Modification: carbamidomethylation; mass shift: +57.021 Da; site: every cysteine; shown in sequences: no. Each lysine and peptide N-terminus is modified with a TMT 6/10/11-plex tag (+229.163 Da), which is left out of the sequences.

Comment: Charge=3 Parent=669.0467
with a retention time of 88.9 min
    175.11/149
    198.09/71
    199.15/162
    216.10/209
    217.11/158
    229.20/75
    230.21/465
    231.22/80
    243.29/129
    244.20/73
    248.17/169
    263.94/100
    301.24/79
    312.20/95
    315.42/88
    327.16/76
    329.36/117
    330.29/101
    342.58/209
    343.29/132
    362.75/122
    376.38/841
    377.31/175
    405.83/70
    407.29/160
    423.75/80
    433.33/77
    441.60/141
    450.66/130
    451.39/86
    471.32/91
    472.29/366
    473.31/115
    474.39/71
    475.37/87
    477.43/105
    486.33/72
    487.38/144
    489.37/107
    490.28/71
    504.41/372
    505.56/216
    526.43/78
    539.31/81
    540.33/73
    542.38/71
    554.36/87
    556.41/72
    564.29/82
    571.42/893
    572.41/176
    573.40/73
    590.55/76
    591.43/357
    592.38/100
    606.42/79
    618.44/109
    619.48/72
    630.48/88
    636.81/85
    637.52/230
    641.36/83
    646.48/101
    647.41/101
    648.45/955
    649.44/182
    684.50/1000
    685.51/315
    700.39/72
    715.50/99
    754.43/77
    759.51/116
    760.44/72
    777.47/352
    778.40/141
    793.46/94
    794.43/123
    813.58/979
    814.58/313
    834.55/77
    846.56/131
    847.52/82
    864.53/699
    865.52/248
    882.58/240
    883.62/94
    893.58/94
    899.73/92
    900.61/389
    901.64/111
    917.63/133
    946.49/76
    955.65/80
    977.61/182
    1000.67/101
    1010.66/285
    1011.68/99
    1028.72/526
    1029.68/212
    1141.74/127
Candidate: LEVLESQLSEGSQK
Confidence in the match: 0.99
Molecular formula: C81[13C]8H151N19[15N]2O30 | Theoretical neutral mass: 2004.1145 Da | Error: +1.9 ppm | Backbone bonds with an ion: 12 of 13 | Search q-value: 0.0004 | Residues the ladder does not order: V3-L4
Labelled peaks: b1 (343.29), y1 (376.38), y1 iso1 (377.31), b2 (472.29), b2 iso1 (473.31), y2-18 (486.33), y2-17 (487.38), y7^2 (489.37), y2 (504.41), b3 or b8^2 (571.42), y3 (591.43), y3 iso1 (592.38), y4-18 (630.48), y4 (648.45), y4 iso1 (649.44), b4 (684.50), b4 iso1 (685.51), y5-18 (759.51), y5 (777.47), y5 iso1 (778.40), b5 (813.58), b5 iso1 (814.58), y6-18 (846.56), y6 (864.53), y6 iso1 (865.52), b6-18 (882.58), b6-18 iso1 (883.62), b6 (900.61), b6 iso1 (901.64), y7 (977.61), b7-18 (1010.66), b7-18 iso1 (1011.68), b7 (1028.72), b7 iso1 (1029.68), b8 (1141.74)

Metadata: Sample from Homo sapiens. Digestion was done with trypsin. Spectra were recorded on Orbitrap Fusion using HCD fragmentation. Fragment m/z values are accurate only to about 0.5.